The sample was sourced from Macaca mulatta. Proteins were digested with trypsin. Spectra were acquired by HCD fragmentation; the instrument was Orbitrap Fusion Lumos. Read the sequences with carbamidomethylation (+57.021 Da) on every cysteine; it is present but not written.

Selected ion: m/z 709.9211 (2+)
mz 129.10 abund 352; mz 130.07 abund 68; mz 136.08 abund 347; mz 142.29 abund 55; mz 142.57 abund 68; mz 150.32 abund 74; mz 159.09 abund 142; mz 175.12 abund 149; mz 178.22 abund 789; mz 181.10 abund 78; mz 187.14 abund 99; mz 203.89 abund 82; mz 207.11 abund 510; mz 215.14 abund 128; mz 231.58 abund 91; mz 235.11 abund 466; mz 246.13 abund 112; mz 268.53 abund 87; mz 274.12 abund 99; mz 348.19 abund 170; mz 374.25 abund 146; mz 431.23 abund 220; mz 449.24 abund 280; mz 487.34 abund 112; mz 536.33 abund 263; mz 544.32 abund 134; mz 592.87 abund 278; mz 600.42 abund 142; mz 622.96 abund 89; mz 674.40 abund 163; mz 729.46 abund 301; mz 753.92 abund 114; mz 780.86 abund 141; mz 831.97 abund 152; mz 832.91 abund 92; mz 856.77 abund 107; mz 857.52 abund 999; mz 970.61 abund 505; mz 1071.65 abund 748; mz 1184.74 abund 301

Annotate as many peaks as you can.
y_1+ +R 175.12; y_3+ +AK 374.25; y_4+ +L 487.34; y_5+ +L 600.42; y_6+ +E 729.46; y_7+ +Q 857.52; y_8+ +I 970.61; y_9+ +T 1071.65; y_9++ 536.33; y_10+ +L 1184.74; y_10++ 592.87; y_11++ +Y 674.40; b_2+ +AY 235.11; b_3+ +L 348.19; b_4+ +T 449.24; b_4-H2O+ 431.23; b_5-H2O+ 544.32; a_2+ 207.11; internal LT-CO 187.14; internal LT 215.14; imm. Y 136.08

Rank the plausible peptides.
AYLTIQELLAKR
Confidence in the match: very high
Lower-ranked matches: nothing close

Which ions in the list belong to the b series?
b2, b3 and b4.

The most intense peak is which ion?
m/z 857.52, ion y_7+, the last 7 residues (QELLAKR), charge 1+.

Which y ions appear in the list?
y1, y3, y4, y5, y6, y7, y8, y9, y10 and y11.

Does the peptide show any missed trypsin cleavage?
1: after K11.